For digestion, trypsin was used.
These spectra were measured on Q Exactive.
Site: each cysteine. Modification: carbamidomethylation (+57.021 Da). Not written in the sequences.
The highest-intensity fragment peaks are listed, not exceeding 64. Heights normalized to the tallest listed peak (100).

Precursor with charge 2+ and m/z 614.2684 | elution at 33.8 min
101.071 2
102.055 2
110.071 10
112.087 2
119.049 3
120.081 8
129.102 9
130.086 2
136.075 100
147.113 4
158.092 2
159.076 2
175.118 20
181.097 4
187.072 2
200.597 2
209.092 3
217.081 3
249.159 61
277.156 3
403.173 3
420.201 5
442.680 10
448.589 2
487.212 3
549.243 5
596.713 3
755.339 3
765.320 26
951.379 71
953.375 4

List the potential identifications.
YIGESEENMR (0.99)

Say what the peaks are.
- immonium E, 102.06
- immonium R-NH3, 112.09
- immonium Y, 136.08
- y1-NH3, 158.09
- internal GE-CO, 159.08
- y1, 175.12
- internal GE, 187.07
- internal ES, 217.08
- a2, 249.16
- b2, 277.16
- y3-NH3, 403.17
- y3, 420.20
- y4, 549.24
- y6, 765.32
- y8, 951.38

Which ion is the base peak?
Peak at m/z 136.075, assigned immonium Y: the immonium ion of tyrosine.

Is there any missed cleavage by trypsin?
Zero.